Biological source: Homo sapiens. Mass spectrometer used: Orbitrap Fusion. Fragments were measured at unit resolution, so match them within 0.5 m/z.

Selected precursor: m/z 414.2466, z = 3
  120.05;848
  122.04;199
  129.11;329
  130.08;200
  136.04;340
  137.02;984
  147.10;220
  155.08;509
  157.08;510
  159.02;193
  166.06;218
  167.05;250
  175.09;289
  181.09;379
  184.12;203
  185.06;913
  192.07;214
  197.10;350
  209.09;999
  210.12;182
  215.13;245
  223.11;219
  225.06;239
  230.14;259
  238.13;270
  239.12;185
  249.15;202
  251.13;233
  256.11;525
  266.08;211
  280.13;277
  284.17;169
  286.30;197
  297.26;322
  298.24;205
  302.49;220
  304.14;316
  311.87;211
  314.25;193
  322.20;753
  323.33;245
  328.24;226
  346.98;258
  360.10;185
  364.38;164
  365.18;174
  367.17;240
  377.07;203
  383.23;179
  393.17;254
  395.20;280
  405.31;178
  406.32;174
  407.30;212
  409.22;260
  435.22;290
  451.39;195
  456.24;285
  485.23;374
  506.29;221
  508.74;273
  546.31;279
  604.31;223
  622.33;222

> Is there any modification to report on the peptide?
Yes. Modification entry: a heavy SILAC label on K11.

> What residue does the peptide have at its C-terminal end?
Lysine [K].

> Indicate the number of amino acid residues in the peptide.
Residue count: 11.

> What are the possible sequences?
LAHALLHTQTK[Label:13C(6)15N(2)]
How sure: 0.99

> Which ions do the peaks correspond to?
{"155.08": "y1", "256.11": "y2", "485.23": "y4", "622.33": "y5", "311.87": "y5^2+", "185.06": "b2", "322.20": "b3", "393.17": "b4", "197.10": "b4^2+", "506.29": "b5", "137.02": "y1-18", "238.13": "y2-18", "367.17": "y3-17", "167.05": "b2-18", "304.14": "b3-18", "157.08": "a2"}

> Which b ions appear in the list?
b2, b3, b4 and b5.

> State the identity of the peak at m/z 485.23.
The ion y4 accounts for m/z 485.23: the last 4 residues (TQTK), charge 1+.

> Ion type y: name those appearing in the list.
y1, y2, y4 and y5.

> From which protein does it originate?
Rab3 GTPase-activating protein non-catalytic subunit (RAB3GAP2, Q9H2M9), residues 1312 to 1322.